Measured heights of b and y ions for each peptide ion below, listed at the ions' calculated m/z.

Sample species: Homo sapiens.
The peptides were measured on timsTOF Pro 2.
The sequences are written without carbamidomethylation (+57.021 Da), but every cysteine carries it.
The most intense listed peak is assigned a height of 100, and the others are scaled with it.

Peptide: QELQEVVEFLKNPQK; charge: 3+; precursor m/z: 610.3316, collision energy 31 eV
258.108[38%] b2,
364.227[50%] y6++,
371.193[34%] b3,
372.224[40%] y3,
437.761[49%] y7++,
486.267[40%] y4,
499.251[28%] b4,
502.282[78%] y8++,
551.816[47%] y9++,
601.351[52%] y10++,
614.362[49%] y5,
628.294[25%] b5,
665.872[100%] y11++,
727.362[18%] b6,
727.446[24%] y6,
729.385[32%] b12++,
729.901[33%] y12++,
777.912[40%] b13++,
786.443[50%] y13++,
841.941[49%] b14++,
850.965[12%] y14++,
874.515[21%] y7,
955.473[10%] b8,
1003.557[40%] y8,
1102.625[34%] y9,
1201.694[23%] y10,
1330.737[17%] y11

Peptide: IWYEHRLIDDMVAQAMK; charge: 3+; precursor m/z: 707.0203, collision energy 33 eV
300.171[36%] b2,
349.190[31%] y3,
463.234[22%] b3,
477.249[26%] y4,
548.286[30%] y5,
556.306[42%] b8++,
561.270[29%] y10++,
592.277[7%] b4,
613.819[65%] b9++,
647.354[31%] y6,
671.333[33%] b10++,
695.863[23%] y12++,
729.336[20%] b5,
736.853[36%] b11++,
764.392[24%] y13++,
778.395[33%] y7,
786.387[33%] b12++,
821.906[41%] b13++,
828.913[52%] y14++,
885.437[26%] b6,
885.935[24%] b14++,
893.422[24%] y8,
910.445[100%] y15++,
921.454[43%] b15++,
998.521[3%] b7,
1003.485[31%] y16++,
1008.449[43%] y9,
1121.533[24%] y10

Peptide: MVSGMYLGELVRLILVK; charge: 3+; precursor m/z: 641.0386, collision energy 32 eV
231.116[73%] b2,
246.181[87%] y2,
359.265[86%] y3,
375.170[62%] b4,
506.210[48%] b5,
570.379[93%] y10++,
585.433[98%] y5,
626.921[80%] y11++,
708.453[76%] y12++,
773.973[69%] y13++,
802.484[89%] y14++,
840.603[99%] y7,
846.000[100%] y15++,
895.534[48%] y16++,
953.687[36%] y8,
1082.730[15%] y9,
1139.751[46%] y10,
1252.835[29%] y11